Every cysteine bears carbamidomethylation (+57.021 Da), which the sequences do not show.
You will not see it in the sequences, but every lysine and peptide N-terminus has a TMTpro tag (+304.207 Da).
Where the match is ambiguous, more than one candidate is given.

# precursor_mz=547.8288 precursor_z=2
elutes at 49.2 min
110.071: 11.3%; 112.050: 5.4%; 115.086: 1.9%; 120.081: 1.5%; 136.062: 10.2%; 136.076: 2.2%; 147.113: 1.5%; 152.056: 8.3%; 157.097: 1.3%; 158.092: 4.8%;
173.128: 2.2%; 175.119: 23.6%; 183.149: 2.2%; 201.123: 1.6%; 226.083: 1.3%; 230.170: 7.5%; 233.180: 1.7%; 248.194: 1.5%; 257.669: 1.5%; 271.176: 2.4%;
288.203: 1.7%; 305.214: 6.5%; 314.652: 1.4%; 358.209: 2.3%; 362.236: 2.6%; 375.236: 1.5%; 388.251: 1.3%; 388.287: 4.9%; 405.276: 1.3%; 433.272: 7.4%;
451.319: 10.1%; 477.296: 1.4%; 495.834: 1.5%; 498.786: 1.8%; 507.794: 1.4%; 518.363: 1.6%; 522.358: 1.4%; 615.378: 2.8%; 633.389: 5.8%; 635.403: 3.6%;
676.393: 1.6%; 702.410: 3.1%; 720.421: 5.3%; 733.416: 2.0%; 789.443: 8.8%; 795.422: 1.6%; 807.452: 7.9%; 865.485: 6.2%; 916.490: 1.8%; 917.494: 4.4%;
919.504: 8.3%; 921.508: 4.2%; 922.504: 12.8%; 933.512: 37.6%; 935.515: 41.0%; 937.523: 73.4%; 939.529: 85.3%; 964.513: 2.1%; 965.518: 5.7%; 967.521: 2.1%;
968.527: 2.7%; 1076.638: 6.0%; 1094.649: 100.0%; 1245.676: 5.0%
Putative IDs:
#1 GALSSSLR (prob. 90%)
Chemical formula: C40[13C]7H84N12[15N]2O15
Precursor mass error: +1.3 ppm
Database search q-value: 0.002
Taxon: Rattus norvegicus
Residues whose order the peaks leave open: L3-S4
Assigned peaks:
110.071: 11.3% = unassigned; 112.050: 5.4% = unassigned; 115.086: 1.9% = unassigned; 120.081: 1.5% = unassigned; 136.062: 10.2% = unassigned; 136.076: 2.2% = unassigned; 147.113: 1.5% = unassigned; 152.056: 8.3% = unassigned; 157.097: 1.3% = unassigned; 158.092: 4.8% = y1-NH3+;
173.128: 2.2% = unassigned; 175.119: 23.6% = y1+; 183.149: 2.2% = unassigned; 201.123: 1.6% = unassigned; 226.083: 1.3% = unassigned; 230.170: 7.5% = unassigned; 233.180: 1.7% = unassigned; 248.194: 1.5% = unassigned; 257.669: 1.5% = unassigned; 271.176: 2.4% = y2-NH3+;
288.203: 1.7% = y2+; 305.214: 6.5% = whole tag; 314.652: 1.4% = unassigned; 358.209: 2.3% = y3-NH3+; 362.236: 2.6% = b1+; 375.236: 1.5% = y3+; 388.251: 1.3% = unassigned; 388.287: 4.9% = unassigned; 405.276: 1.3% = a2+; 433.272: 7.4% = b2+;
451.319: 10.1% = unassigned; 477.296: 1.4% = unassigned; 495.834: 1.5% = unassigned; 498.786: 1.8% = unassigned; 507.794: 1.4% = unassigned; 518.363: 1.6% = a3+; 522.358: 1.4% = unassigned; 615.378: 2.8% = b4-H2O+; 633.389: 5.8% = b4+; 635.403: 3.6% = unassigned;
676.393: 1.6% = unassigned; 702.410: 3.1% = b5-H2O+; 720.421: 5.3% = b5+; 733.416: 2.0% = y7+; 789.443: 8.8% = b6-H2O+; 795.422: 1.6% = unassigned; 807.452: 7.9% = b6+; 865.485: 6.2% = unassigned; 916.490: 1.8% = unassigned; 917.494: 4.4% = unassigned;
919.504: 8.3% = unassigned; 921.508: 4.2% = unassigned; 922.504: 12.8% = unassigned; 933.512: 37.6% = unassigned; 935.515: 41.0% = unassigned; 937.523: 73.4% = unassigned; 939.529: 85.3% = unassigned; 964.513: 2.1% = unassigned; 965.518: 5.7% = unassigned; 967.521: 2.1% = unassigned;
968.527: 2.7% = unassigned; 1076.638: 6.0% = unassigned; 1094.649: 100.0% = prec+; 1245.676: 5.0% = unassigned

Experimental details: Sampled organism(s): Rattus norvegicus. Sample conditions: material: hippocampus; time: young adult (8 weeks old at start); extract: phosphopeptide enrichment; tmt mix: ethanol gavage and water gavage rats; fraction: 10. The proteins were cleaved with trypsin. The instrument used was Q Exactive HF.